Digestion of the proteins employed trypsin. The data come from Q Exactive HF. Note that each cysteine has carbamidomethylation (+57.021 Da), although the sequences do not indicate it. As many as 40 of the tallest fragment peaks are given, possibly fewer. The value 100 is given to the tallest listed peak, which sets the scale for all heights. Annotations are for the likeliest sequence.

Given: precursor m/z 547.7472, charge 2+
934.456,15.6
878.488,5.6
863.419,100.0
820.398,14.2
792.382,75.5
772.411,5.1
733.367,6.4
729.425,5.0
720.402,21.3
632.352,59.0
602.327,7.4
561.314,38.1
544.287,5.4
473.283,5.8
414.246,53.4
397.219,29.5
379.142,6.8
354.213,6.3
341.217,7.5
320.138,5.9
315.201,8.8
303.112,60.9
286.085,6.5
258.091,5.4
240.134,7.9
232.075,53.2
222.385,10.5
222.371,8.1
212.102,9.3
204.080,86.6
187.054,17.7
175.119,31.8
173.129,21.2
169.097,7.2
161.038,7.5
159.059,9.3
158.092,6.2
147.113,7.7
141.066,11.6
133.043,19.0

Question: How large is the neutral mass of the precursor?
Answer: The value is 1093.480 Da, the product of (m/z − 1.00728) and 2.

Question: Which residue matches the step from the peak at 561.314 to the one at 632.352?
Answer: The spacing of 71.038 matches alanine (A), whose residue mass is 71.037.

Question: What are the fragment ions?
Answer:
mz,ion
175.119,y1
414.246,y4
561.314,y5
632.352,y6
792.382,y7
863.419,y8
934.456,y9
232.075,b2
303.112,b3
158.092,y1-NH3
397.219,y4-NH3
544.287,y5-NH3
133.043,a1
204.080,a2
169.097,int PA
240.134,int PAA
379.142,int CAF

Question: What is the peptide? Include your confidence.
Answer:
1. CAACAFPAAR [near certain, 99%]

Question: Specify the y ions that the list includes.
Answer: y1, y4, y5, y6, y7, y8 and y9.